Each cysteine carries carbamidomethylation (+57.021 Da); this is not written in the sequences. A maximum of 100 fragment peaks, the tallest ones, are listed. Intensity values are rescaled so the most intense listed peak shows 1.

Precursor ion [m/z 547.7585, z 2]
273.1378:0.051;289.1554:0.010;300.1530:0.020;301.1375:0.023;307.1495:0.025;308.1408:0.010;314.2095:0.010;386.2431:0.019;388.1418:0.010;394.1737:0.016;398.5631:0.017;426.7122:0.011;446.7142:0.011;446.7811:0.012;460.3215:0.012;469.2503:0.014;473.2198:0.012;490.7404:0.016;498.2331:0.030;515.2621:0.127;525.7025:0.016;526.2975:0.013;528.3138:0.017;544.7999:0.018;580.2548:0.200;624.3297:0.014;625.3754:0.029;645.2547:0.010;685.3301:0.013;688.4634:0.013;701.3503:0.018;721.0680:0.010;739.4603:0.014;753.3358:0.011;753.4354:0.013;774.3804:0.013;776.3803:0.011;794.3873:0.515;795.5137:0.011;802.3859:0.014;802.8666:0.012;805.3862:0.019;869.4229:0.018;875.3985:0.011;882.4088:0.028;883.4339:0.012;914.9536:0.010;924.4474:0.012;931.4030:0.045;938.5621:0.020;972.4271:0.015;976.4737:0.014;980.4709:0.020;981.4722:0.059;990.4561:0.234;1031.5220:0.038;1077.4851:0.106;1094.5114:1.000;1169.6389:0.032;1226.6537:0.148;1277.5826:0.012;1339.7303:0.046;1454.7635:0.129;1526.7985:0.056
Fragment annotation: 307.15 = y2 +CK; 394.17 = y3 +S; 580.25 = y4 +W; 794.39 = y5 +K(hib); 980.47 = y6 +W; 490.74 = y6^2; 515.26 = b3 +NWK(hib); 701.35 = b4 +W; 776.38 = y5-H2O; 498.23 = b3-NH3; 273.14 = a2; 1094.51 = prec
Putative peptide: NWK(hib)WSCK - 0.90
Mods: hydroxyisobutyrylation on K3
Molecular formula: C50H71N13O13S
Calculated mass: 1093.5015 Da
Error: +0.9 ppm
Share of listed intensity explained: 58%
Bond coverage: 5 of 6
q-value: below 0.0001
Protein: Bifunctional epoxide hydrolase 2 (Ephx2, P34914)
Residues: 471-477
Species: Mus musculus
Measured neutral mass: 1093.502 Da
Stretches of unproven order: C6-K7

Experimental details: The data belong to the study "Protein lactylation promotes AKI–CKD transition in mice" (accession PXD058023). Organism: Mus musculus. Conditions of this sample: material: kidney. The proteins underwent trypsin digestion. MS/MS acquired on timsTOF Pro. The software merged each recognised isotope cluster into one peak at charge 1.